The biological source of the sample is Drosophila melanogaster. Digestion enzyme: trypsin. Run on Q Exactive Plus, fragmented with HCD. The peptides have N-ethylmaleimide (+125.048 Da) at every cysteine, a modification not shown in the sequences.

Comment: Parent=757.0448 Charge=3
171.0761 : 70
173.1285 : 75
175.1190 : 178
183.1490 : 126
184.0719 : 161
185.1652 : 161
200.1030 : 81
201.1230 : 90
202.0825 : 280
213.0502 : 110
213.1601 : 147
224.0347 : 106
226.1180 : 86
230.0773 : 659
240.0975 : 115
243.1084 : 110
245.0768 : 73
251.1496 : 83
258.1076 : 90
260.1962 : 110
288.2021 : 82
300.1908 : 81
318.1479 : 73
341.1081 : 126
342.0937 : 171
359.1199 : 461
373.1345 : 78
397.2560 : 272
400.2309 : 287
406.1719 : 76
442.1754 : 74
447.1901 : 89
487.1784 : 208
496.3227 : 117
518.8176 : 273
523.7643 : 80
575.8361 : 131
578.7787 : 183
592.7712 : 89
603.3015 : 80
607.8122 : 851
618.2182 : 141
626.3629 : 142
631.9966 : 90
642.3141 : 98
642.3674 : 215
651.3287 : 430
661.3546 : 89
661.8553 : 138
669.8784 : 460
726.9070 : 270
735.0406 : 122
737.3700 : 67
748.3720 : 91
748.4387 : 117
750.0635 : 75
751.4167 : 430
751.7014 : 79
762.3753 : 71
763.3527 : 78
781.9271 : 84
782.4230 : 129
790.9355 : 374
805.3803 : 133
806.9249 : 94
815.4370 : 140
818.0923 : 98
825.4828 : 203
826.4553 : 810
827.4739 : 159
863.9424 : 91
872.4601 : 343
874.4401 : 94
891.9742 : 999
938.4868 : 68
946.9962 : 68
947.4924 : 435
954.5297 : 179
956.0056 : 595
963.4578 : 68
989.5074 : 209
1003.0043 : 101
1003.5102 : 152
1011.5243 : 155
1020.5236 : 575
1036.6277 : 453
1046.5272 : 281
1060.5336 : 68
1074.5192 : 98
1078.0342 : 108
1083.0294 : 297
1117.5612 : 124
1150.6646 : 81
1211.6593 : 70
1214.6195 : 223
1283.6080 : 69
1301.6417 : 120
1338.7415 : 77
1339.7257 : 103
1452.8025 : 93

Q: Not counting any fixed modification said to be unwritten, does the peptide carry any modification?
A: No, none to report.

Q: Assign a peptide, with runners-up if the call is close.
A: NDEQMAQLQEKESEIVHLK
Confidence: very strong
Other contenders: none

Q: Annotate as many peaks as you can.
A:
IV-CO internal 185.1652
AQ internal 200.1030
a2+ 202.0825
b2-NH3+ 213.0502
IV internal 213.1601
b2+ 230.0773
EQ-H2O internal 240.0975
DE internal 245.0768
HL internal 251.1496
EQ internal 258.1076
y2+ 260.1962
b3-H2O+ 341.1081
b3-NH3+ 342.0937
b3+ 359.1199
DEQ internal 373.1345
y3+ 397.2560
b4+ 487.1784
y4+ 496.3227
b5+ 618.2182
y11-H2O++ 661.3546
y11-NH3++ 661.8553
y12++ 726.9070
y13-H2O++ 781.9271
y13-NH3++ 782.4230
y13++ 790.9355
y7+ 825.4828
y14++ 826.4553
y15++ 891.9742
y16-H2O++ 946.9962
y16-NH3++ 947.4924
y8+ 954.5297
y16++ 956.0056
y17-H2O++ 1011.5243
y17++ 1020.5236
y18++ 1078.0342
y10+ 1211.6593
y11+ 1339.7257
y12+ 1452.8025
Likely also present: LGM(+15.99)EQGFKNYVNQYSTNPIALNKPQR [z=4] - y1+ 175.1190, b3+ 318.1479, y3+ 400.2309, b4+ 447.1901, y5+ 642.3674, y9+ 1036.6277, y10+ 1150.6646, b11+ 1283.6080, y12+ 1338.7415